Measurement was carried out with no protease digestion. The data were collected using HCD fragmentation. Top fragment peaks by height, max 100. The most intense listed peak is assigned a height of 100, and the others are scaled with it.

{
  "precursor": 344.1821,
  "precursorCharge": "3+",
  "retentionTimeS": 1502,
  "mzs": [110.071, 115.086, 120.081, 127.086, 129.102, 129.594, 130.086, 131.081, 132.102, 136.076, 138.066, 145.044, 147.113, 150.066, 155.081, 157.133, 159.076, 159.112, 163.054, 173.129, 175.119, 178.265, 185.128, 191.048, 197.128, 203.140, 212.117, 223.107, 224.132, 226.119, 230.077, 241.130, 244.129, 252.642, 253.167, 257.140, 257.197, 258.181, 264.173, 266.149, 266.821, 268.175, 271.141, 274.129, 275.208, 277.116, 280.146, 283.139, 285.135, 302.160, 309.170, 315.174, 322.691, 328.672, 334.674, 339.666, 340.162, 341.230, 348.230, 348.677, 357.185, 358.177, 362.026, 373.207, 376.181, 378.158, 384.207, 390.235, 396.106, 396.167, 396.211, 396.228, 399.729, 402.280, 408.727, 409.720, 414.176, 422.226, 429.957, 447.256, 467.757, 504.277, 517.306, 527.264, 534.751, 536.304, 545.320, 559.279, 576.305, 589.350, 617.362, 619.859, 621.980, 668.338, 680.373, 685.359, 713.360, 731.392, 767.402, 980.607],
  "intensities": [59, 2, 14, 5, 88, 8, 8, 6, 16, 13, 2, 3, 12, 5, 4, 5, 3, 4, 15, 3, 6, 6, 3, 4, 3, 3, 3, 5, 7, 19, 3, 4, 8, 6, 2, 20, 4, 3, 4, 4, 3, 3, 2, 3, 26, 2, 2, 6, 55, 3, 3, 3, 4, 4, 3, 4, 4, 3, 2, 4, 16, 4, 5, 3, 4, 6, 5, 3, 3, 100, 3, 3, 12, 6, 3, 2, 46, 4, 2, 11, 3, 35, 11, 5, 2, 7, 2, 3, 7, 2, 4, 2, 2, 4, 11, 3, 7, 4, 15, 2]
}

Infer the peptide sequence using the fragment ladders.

For precursor m/z 344.1821 and charge 3+: neutral mass 1029.524 Da.

Series: y; read from: C-terminus; start: water plus a proton (19.018):
y1 147.113: +128.095 = K
y2 275.208: +128.095 = K
y3 390.235: +115.027 = D
y4 447.256: +57.021 = G
y5 504.277: +57.021 = G
y6 617.362: +113.085 = L/I
The whole peptide (MH+) lies 413.17 above the last y ion, matching a gap of unknown composition

The b series is read from the N-terminus and starts from a proton (1.007):
b2 285.135: +284.128 = a mass that would fit F + H
b3 414.176: +129.041 = E
b4 527.264: +113.088 = L/I

That gives [284.128 Da]ELGGDKK; these steps do not settle the rest. L is written for L/I.

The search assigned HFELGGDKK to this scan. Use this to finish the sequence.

The gap of 284.128 is HF, calculated 284.127.
Its calculated mass is 1029.524 Da, and the precursor gives 1029.524.

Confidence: very strong
What each peak is:
m/z 396.167: b_3-H2O
m/z 129.102: y_1-H2O
m/z 110.071: H immonium
m/z 285.135: b_2
m/z 414.176: b_3
m/z 504.277: y_5
m/z 275.208: y_2
m/z 257.140: a_2
m/z 120.081: F immonium
m/z 147.113: y_1
m/z 447.256: y_4
m/z 129.594: y_2-NH3++
m/z 244.129: y_5-NH3++
m/z 130.086: y_1-NH3
m/z 224.132: y_4++
m/z 252.642: y_5++
m/z 527.264: b_4
m/z 617.362: y_6
m/z 257.197: y_2-H2O
m/z 258.181: y_2-NH3
m/z 230.077: int GGD
m/z 390.235: y_3
m/z 373.207: y_3-NH3
m/z 277.116: int FE